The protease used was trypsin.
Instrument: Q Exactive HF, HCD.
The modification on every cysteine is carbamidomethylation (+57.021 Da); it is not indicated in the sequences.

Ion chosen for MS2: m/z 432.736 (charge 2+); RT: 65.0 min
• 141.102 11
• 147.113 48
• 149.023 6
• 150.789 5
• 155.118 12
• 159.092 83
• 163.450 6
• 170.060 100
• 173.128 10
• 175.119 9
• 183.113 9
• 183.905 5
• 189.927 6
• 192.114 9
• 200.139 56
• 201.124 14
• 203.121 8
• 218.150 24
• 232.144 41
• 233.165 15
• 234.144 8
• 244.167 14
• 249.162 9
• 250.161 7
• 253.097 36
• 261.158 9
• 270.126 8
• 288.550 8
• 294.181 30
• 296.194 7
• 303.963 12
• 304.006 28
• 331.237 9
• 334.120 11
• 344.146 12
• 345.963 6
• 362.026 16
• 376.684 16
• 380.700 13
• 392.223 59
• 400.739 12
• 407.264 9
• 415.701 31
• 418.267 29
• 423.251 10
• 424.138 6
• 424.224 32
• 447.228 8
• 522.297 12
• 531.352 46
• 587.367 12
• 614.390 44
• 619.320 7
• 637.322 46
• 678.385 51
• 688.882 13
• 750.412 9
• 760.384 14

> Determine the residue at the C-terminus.
Lysine (K).

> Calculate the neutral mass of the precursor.
863.457 Da, where the mass equals 2 times (m/z − 1.00728).

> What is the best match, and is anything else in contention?
WM[Oxidation]LSLAK - 99%

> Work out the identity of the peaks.
147.113	y1
159.092	imm W
200.139	y2-H2O
201.124	y2-NH3
218.150	y2
270.126	b2-CH4SO
331.237	y3
334.120	b2
400.739	prec-CH4SO 2+
418.267	y4
424.224	prec-NH3 2+
531.352	y5
614.390	y6-CH4SO
678.385	y6

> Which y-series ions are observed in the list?
y1, y2, y3, y4, y5 and y6.